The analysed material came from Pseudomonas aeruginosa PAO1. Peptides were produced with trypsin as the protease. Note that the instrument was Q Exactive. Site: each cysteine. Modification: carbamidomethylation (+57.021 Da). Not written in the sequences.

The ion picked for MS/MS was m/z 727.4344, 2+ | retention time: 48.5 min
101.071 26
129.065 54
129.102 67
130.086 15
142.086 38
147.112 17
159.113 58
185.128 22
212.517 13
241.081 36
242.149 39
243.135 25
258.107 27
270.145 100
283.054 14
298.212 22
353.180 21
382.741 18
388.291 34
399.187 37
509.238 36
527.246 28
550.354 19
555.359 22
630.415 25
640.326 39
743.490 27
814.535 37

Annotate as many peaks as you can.
- 147.112: y1
- 388.291: y3
- 630.415: y5
- 743.490: y6
- 814.535: y7
- 142.086: b1
- 270.145: b2
- 399.187: b3
- 527.246: b4
- 640.326: b5
- 129.102: y1-H2O
- 130.086: y1-NH3
- 509.238: b4-H2O
- 242.149: a2
- 185.128: int LA
- 243.135: int LE
- 258.107: int QE
- 298.212: int LAL
- 101.071: immonium Q

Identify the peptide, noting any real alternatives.
(+27.99)-LQEQLALLEKLK (probable, 90%)

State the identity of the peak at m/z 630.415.
Peak at m/z 630.415, assigned y5: the last 5 residues (LEKLK), charge 1+.

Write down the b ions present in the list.
b1, b2, b3, b4 and b5.